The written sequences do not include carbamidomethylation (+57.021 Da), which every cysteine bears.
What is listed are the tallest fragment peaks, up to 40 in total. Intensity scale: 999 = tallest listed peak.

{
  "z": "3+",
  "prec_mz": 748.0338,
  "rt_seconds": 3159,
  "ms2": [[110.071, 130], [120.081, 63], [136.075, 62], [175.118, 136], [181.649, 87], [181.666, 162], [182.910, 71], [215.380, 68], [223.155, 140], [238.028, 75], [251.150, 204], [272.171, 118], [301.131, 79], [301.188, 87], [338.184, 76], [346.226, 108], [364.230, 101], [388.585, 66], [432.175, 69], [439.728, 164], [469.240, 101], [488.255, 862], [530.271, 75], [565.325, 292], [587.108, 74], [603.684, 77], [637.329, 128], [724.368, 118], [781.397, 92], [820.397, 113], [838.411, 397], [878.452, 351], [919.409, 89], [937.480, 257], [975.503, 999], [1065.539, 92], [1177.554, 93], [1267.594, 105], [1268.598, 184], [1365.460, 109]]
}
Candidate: HLLGTDSNVQSDPPTDGVHPR
Assignment confidence: 99%
Competing matches: none
Mods: none
Chemical formula: C94H148N30O34
Theoretical neutral mass: 2241.0774 Da
Error: +1.0 ppm
Intensity explained: 76%
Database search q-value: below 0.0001
From protein: Nitrate reductase alpha subunit (narG, P9WJQ3)
Location: 729-749
Peak assignments:
- 110.07: H immonium
- 175.12: y1
- 223.16: a2
- 251.15: b2
- 272.17: y2
- 346.23: b3-H2O
- 364.23: b3
- 439.73: y8^2
- 469.24: b9^2
- 488.26: y9^2
- 565.33: y5
- 637.33: b6
- 724.37: b7
- 781.40: y7
- 820.40: b8-H2O
- 838.41: b8
- 878.45: y8
- 937.48: b9
- 975.50: y9
- 1065.54: b10
- 1177.55: y11
- 1267.59: b12

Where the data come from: Sample origin: Mycobacterium tuberculosis H37Rv. The sample was digested using trypsin. Acquisition instrument: Orbitrap Eclipse.